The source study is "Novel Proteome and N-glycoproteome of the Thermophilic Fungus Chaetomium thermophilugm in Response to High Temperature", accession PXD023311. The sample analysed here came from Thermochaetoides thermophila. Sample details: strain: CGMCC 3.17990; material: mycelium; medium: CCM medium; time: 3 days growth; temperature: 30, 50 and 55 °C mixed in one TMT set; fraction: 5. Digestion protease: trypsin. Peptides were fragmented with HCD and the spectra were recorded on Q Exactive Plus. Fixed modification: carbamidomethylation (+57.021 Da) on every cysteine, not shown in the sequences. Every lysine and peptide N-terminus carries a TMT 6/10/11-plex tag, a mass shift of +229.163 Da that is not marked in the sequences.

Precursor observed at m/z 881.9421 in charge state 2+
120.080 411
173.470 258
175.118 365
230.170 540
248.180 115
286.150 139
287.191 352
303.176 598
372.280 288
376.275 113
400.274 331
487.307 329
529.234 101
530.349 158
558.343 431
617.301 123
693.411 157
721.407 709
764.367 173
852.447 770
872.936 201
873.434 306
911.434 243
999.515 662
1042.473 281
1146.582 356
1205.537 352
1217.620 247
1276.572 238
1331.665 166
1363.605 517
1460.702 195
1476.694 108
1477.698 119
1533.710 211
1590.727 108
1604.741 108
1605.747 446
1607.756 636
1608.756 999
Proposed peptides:
1. GLSAYMFFANEQR - firm, 99%
Elemental formula: C77[13C]4H120N19[15N]O22S | Theoretical neutral mass: 1761.8711 Da | Share of listed intensity explained: 77% | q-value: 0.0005
Explained peaks:
175.118	y1
303.176	y2
617.301	y5
764.367	y6
911.434	y7
1042.473	y8
1205.537	y9
1276.572	y10
1363.605	y11
1476.694	y12
287.191	b1
400.274	b2
487.307	b3
558.343	b4
721.407	b5
852.447	b6
999.515	b7
1146.582	b8
1217.620	b9
1331.665	b10
1460.702	b11
286.150	y2-NH3
529.234	y4-NH3
372.280	a2
530.349	a4
693.411	a5
872.936	precursor-H2O++
873.434	precursor-NH3++
120.080	imm F
230.170	cleaved tag
1477.698	y12 M+1